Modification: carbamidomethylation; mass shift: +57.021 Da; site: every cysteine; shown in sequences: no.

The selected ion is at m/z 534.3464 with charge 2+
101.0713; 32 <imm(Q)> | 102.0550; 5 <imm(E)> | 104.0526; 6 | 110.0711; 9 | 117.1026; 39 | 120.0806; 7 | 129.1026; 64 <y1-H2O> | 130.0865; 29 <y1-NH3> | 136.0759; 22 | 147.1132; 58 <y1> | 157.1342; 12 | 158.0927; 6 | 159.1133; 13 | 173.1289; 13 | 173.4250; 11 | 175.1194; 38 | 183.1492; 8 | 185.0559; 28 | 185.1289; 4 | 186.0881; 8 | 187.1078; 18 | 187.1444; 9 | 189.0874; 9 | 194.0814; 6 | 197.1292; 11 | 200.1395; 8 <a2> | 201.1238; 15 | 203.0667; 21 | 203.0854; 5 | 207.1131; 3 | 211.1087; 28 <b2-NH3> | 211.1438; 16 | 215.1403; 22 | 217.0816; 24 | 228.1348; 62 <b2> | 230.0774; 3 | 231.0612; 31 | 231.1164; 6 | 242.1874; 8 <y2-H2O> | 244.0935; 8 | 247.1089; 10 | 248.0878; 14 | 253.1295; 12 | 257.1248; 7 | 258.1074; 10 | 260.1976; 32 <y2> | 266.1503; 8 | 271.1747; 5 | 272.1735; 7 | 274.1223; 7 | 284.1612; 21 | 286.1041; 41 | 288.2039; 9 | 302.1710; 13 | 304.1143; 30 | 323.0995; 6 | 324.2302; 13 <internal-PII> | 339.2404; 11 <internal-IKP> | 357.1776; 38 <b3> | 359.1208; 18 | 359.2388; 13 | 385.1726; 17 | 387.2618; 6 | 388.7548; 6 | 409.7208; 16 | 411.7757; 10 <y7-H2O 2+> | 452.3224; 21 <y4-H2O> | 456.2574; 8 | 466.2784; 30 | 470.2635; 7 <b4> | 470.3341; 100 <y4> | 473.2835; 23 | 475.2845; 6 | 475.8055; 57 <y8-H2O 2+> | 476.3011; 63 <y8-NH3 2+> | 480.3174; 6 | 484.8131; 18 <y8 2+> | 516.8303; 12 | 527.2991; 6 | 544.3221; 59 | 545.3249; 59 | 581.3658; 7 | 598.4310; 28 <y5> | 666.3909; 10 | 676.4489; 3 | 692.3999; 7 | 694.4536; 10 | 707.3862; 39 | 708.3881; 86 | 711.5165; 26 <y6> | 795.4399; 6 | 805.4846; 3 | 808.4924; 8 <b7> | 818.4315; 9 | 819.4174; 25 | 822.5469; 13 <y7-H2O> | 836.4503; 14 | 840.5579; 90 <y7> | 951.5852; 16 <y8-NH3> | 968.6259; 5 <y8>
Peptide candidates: {"VQEIKPIIK": "99%"}
Mods: none; Chemical formula: C50H90N12O13; Monoisotopic mass: 1066.6750 Da; Cleavages seen: 7 of 8; Residues the ladder does not order: P6-I7

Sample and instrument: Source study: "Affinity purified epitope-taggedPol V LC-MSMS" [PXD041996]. Origin (species): Arabidopsis thaliana. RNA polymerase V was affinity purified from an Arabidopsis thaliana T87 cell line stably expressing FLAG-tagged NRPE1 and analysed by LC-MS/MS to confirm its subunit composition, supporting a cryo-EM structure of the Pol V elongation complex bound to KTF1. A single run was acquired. Sample conditions: strain: T87 cell line; material: cultured cells; genotype: stably expressing 3xFLAG-10xHis-NRPE1 and GFP; extract: anti-FLAG affinity purified Pol V complex; medium: JPL3 medium. Enzyme: trypsin. Instrument: Q Exactive, HCD.